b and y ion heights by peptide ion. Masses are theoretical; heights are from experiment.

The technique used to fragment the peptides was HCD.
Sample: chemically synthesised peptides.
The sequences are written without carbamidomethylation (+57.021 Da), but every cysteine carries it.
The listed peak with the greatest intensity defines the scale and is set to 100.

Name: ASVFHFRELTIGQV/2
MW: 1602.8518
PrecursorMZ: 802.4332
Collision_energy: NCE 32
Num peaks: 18
118.086 12 y1
303.166 24 y3
487.746 24 b8^2+
542.272 32 b5
544.288 36 b9^2+
594.812 100 b10^2+
651.354 32 b11^2+
679.864 29 b12^2+
743.894 23 b13^2+
845.442 20 b7
915.526 20 y8
1062.594 53 y9
1087.568 30 b9
1188.616 35 b10
1199.653 41 y10
1301.700 26 b11
1346.722 15 y11
1358.722 35 b12

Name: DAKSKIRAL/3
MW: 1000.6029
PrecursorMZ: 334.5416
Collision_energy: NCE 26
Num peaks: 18
132.102 5 y1
187.071 9 b2
203.139 3 y2
236.666 6 y4^2+
265.650 1 b5^2+
300.713 4 y5^2+
315.166 4 b3
322.192 2 b6^2+
344.229 44 y6^2+
359.240 56 y3
402.198 8 b4
408.277 100 y7^2+
435.761 7 b8^2+
443.795 73 y8^2+
472.324 66 y4
530.293 4 b5
600.419 17 y5
687.451 39 y6

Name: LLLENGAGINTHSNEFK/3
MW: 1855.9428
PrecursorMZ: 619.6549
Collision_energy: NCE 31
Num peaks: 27
147.113 13 y1
227.175 100 b2
294.181 33 y2
340.259 9 b3
381.182 3 y6^2+
423.224 3 y3
431.706 2 y7^2+
469.302 2 b4
488.728 10 y8^2+
537.267 8 y4
545.270 3 y9^2+
573.781 26 y10^2+
609.299 20 y11^2+
624.299 25 y5
637.810 38 y12^2+
694.831 62 y13^2+
759.353 47 y14^2+
761.358 23 y6
815.895 62 y15^2+
862.405 18 y7
872.437 9 y16^2+
976.448 50 y8
1089.532 9 y9
1146.554 42 y10
1217.591 8 y11
1274.612 12 y12
1388.655 7 y13

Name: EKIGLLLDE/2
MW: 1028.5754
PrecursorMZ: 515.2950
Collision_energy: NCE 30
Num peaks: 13
148.060 50 y1
258.145 7 b2
263.087 100 y2
371.229 16 b3
376.171 12 y3
428.250 3 b4
489.255 6 y4
541.334 8 b5
654.419 15 b6
767.503 8 b7
772.445 3 y7
882.529 11 b8
900.540 2 y8

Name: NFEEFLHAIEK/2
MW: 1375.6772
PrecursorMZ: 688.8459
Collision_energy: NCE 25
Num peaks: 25
147.113 26 y1
262.119 100 b2
276.155 36 y2
389.239 17 y3
391.161 48 b3
429.248 2 y7^2+
460.277 38 y4
493.769 4 y8^2+
494.730 2 b8^2+
520.204 26 b4
558.290 40 y9^2+
597.336 58 y5
615.793 1 b10^2+
631.824 62 y10^2+
667.272 15 b5
710.420 38 y6
780.356 9 b6
857.488 52 y7
917.415 14 b7
986.531 61 y8
988.452 14 b8
1101.536 20 b9
1115.573 95 y9
1230.579 18 b10
1262.642 1 y10

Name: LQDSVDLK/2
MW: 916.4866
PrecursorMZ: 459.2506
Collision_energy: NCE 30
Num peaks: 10
147.113 16 y1
242.150 26 b2
260.197 54 y2
357.177 5 b3
375.224 21 y3
402.709 3 y7^2+
474.292 5 y4
561.324 21 y5
676.351 100 y6
804.410 27 y7

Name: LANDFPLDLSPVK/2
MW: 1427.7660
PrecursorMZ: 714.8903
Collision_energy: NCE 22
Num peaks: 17
147.113 6 y1
185.128 18 b2
299.171 9 b3
343.234 12 y3
414.198 21 b4
430.266 12 y4
508.295 3 y9^2+
543.350 6 y5
561.267 36 b5
622.830 24 y11^2+
658.348 9 y12^2+
771.461 3 y7
868.514 100 y8
999.515 3 b9
1015.582 21 y9
1130.609 9 y10
1244.652 15 y11

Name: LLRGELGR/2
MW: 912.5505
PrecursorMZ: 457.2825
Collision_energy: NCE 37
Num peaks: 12
175.119 69 y1
227.175 15 b2
232.140 10 y2
344.198 17 y6^2+
345.224 48 y3
383.277 17 b3
400.741 16 y7^2+
474.267 9 y4
531.289 100 y5
569.341 72 b5
682.425 20 b6
739.446 30 b7

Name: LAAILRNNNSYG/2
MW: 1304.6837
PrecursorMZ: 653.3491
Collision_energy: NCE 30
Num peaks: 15
185.128 98 b2
239.103 57 y2
256.166 100 b3
326.135 9 y3
369.250 28 b4
490.785 17 b9^2+
534.301 21 b10^2+
824.365 36 y7
866.521 12 b8
937.449 66 y8
980.564 22 b9
1050.533 35 y9
1067.596 66 b10
1121.570 47 y10
1192.607 18 y11

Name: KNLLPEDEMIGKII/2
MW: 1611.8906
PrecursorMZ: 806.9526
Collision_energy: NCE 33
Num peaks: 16
132.102 7 y1
243.145 28 b2
245.186 22 y2
356.229 50 b3
373.281 13 y3
430.302 24 y4
469.313 100 b4
543.386 11 y5
741.405 22 b13^2+
810.436 15 b7
939.478 24 b8
1070.519 41 b9
1144.592 72 y10
1183.603 48 b10
1240.624 22 b11
1257.676 17 y11

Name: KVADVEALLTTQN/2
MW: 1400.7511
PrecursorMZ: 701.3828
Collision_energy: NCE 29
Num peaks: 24
133.061 28 y1
228.171 4 b2
261.119 74 y2
299.208 5 b3
357.195 5 b7^2+
362.167 45 y3
413.737 19 b8^2+
414.235 17 b4
463.215 31 y4
470.279 19 b9^2+
513.303 19 b5
520.803 17 b10^2+
571.327 4 b11^2+
576.299 20 y5
642.346 18 b6
689.383 7 y6
713.383 41 b7
760.420 3 y7
826.467 100 b8
889.463 3 y8
939.551 93 b9
1040.599 43 b10
1141.646 16 b11
1269.705 4 b12